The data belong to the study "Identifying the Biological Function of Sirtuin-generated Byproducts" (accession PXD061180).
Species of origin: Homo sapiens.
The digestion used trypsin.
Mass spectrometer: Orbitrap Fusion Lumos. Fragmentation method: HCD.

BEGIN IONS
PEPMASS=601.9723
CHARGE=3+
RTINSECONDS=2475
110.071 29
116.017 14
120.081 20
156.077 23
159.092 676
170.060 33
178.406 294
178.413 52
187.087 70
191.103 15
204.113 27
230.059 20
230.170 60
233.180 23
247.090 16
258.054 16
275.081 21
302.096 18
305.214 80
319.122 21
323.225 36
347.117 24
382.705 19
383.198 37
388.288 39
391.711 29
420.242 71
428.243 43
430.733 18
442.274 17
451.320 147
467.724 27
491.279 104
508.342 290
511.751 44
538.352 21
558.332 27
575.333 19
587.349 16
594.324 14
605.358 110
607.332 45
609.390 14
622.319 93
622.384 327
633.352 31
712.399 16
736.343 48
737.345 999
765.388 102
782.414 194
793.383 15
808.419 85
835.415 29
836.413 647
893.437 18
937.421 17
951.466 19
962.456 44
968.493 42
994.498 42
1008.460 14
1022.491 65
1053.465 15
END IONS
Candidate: [TMTpro]-DAMDVWC[Carbamidomethyl]NGK[TMTpro]
Match confidence: high, 99%
Elemental formula: C65[13C]14H124N16[15N]4O23S2
Cleavages seen: 9 of 9
Precursor neutral mass: 1802.895 Da
Peaks accounted for:
| m/z | ion |
|---|---|
| 159.092 | imm W |
| 275.081 | internal C[Carbamidomethyl]N |
| 305.214 | tag ion |
| 319.122 | internal WC[Carbamidomethyl]-CO |
| 347.117 | internal WC[Carbamidomethyl] |
| 383.198 | y4-NH3++ |
| 391.711 | y4++ |
| 420.242 | b1+ |
| 451.320 | y1+ |
| 491.279 | b2+ |
| 508.342 | y2+ |
| 594.324 | a3+ |
| 605.358 | y3-NH3+ |
| 622.319 | b3+ |
| 622.384 | y3+ |
| 737.345 | b4+ |
| 765.388 | y4-NH3+ |
| 782.414 | y4+ |
| 808.419 | a5+ |
| 836.413 | b5+ |
| 951.466 | y5-NH3+ |
| 968.493 | y5+ |
| 994.498 | a6+ |
| 1022.491 | b6+ |